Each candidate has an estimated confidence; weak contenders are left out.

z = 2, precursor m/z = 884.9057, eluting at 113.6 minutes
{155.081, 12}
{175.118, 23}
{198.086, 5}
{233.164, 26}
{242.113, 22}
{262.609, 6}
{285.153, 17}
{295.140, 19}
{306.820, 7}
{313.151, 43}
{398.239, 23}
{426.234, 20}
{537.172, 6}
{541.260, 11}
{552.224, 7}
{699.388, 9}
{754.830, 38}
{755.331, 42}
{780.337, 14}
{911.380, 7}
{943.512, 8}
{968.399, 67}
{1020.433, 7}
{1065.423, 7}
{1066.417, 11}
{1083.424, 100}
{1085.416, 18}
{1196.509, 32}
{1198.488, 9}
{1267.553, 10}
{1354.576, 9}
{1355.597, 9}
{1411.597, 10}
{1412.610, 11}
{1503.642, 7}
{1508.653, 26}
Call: FIPGSALN(+0.98)GMVEMMDR
Match probability: 0.99
Formula: C75H121N19O24S3
Monoisotopic mass: 1767.7994 Da
Intensity explained: 77%
Bond coverage: 11 of 15
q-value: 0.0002
Protein match: Isoleucine--tRNA ligase, mitochondrial (IARS2, Q9NSE4)
Location: 501-516
Species: Homo sapiens
Precursor neutral mass: 1767.797 Da
Stretches of unproven order: F1-I2, V11-E12, M13-D15
Peak annotations: 175.118: y1, 552.224: y4, 780.337: y6, 911.380: y7, 968.399: y8, 1083.424: y9, 1196.509: y10, 1267.553: y11, 1354.576: y12, 1411.597: y13, 1508.653: y14, 754.830: y14^2+, 1065.423: y9-H2O, 233.164: a2, 155.081: int(PG), 242.113: int(PGS), 313.151: int(PGSA), 426.234: int(PGSAL), 541.260: int(PGSALN(+0.98)), 755.331: y14^2+ iso1, 1412.610: y13 iso1

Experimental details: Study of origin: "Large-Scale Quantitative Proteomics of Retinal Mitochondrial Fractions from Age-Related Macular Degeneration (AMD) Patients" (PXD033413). Species: Homo sapiens. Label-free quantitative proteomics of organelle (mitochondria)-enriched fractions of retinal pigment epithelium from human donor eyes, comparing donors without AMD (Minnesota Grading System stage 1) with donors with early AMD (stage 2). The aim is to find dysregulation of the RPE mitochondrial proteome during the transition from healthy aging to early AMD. Conditions of this sample: material: retinal pigment epithelium, organelle-enriched fraction; clinical group: early AMD (Minnesota Grading System stage 2). The digesting enzyme was trypsin. Data were collected on Orbitrap Fusion Lumos.